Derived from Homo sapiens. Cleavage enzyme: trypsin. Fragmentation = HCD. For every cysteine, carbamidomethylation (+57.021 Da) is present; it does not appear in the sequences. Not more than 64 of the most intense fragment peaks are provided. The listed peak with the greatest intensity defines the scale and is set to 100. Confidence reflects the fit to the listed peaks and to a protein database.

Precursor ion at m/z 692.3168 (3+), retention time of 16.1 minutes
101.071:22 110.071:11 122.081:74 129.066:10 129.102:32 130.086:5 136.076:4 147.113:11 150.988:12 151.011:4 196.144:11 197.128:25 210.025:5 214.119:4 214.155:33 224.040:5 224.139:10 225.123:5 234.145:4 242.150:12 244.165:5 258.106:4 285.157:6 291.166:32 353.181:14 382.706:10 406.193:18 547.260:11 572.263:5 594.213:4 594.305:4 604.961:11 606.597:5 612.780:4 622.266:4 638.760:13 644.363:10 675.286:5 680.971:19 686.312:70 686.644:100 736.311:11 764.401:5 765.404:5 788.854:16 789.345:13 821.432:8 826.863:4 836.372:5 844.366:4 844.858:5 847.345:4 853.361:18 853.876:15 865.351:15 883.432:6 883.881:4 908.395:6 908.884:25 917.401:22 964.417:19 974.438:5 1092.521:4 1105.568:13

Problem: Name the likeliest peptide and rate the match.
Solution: QIQESEHMKVENSEN[+0.9840]GSK
Estimated probability: 0.99

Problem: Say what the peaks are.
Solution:
101.071 → a1
110.071 → Imm-H
129.102 → y1-H2O
130.086 → y1-NH3
147.113 → y1
214.155 → a2
224.139 → b2-H2O
225.123 → b2-NH3
234.145 → y2
242.150 → b2
258.106 → internal-QE
291.166 → y3
353.181 → b3-NH3
406.193 → y4
547.260 → b9-H2O^2+
622.266 → y6
686.312 → precursor-H2O^3+
686.644 → precursor-NH3^3+
736.311 → y7
788.854 → y14^2+
826.863 → b14-NH3^2+
844.366 → y15-H2O^2+
844.858 → y15-NH3^2+
847.345 → y8-H2O
853.361 → y15^2+
865.351 → y8
883.881 → b15-H2O^2+
908.395 → y16-H2O^2+
908.884 → y16-NH3^2+
917.401 → y16^2+
964.417 → y9
1092.521 → y10

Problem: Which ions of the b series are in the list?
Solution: b2.

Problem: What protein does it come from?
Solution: Myosin light chain kinase, smooth muscle (MYLK, Q15746), residues 1277 to 1294.

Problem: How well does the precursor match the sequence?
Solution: Computed m/z 692.3164, giving +0.6 ppm error.

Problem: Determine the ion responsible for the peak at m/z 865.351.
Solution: m/z 865.351 is assigned as y8, that is, the last 8 residues (ENSENGSK), charge 1+.